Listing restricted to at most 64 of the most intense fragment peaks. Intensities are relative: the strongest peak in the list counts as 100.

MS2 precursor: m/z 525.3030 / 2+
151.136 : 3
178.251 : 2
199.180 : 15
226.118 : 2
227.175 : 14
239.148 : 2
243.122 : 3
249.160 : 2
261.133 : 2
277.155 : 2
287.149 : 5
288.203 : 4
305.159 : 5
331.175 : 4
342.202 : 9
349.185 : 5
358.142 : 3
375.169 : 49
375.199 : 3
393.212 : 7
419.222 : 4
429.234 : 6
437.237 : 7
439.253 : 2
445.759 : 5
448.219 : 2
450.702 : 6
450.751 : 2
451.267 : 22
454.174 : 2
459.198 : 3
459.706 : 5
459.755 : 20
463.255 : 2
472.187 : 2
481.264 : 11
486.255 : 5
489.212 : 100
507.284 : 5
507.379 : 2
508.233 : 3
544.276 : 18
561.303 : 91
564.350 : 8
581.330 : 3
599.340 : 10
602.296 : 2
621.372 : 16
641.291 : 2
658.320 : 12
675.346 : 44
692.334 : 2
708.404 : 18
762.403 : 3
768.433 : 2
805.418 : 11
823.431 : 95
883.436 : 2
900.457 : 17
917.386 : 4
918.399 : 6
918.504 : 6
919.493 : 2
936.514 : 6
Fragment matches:
| m/z | ion |
|---|---|
| 823.431 | y(7) |
| 451.267 | y(3) |
| 459.755 | b(8)(2+) |
| 708.404 | y(6) |
| 621.372 | y(5) |
| 199.180 | a(2) |
| 227.175 | b(2) |
| 805.418 | y(7)-H2O |
| 599.340 | b(6) |
| 342.202 | b(3) |
| 564.350 | y(4) |
| 429.234 | b(4) |
| 936.514 | y(8) |
| 918.504 | b(8) |
| 486.255 | b(5) |
| 288.203 | y(2) |
| 762.403 | b(7) |
| 581.330 | b(6)-H2O |
| 450.751 | b(8)-H2O(2+) |
| 919.493 | y(8)-NH3 |
Sequence: ILDSGIYRI (0.99)
PTMs: none
Theoretical neutral mass: 1048.5917 Da
Mass error: -0.2 ppm
Intensity explained: 37%
Cleavages seen: 8 of 8
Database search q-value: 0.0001
Observed mass: 1048.591 Da
Probably co-isolated: YLGNINPQM [z=2] - b(2) 277.155, y(3) 375.169, b(4) 448.219, y(4) 489.212, b(5) 561.303, y(5) 602.296, b(6) 675.346, b(8) 900.457

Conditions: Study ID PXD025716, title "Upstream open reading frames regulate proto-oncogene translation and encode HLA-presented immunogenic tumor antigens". Organism(s): Homo sapiens. Experimental condition: material: CD34-enriched hematopoietic progenitor cells from mobilized blood; clinical group: benign (no hematological malignancy); extract: HLA class I peptides (W6/32 immunoaffinity); method: nano-LC-MS/MS, Orbitrap Fusion Lumos, CID, positive. Enzyme: none (no digestion step). The technique used to fragment the peptides was CID.